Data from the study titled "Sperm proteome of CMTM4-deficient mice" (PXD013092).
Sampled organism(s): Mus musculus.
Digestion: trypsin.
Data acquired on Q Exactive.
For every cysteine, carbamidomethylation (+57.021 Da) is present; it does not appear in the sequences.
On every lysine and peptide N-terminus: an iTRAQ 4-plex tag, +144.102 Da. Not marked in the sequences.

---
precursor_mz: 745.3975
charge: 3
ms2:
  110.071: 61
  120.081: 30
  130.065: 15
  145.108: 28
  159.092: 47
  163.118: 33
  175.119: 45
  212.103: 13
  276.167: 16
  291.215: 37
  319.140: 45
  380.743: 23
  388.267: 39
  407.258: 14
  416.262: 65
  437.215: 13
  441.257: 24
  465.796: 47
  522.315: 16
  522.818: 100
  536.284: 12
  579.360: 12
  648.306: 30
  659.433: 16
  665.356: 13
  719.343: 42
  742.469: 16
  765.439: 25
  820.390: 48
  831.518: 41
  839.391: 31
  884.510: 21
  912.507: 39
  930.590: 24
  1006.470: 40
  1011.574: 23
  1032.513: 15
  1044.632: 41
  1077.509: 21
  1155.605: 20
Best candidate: no reliable match
Neutral mass: 2233.171 Da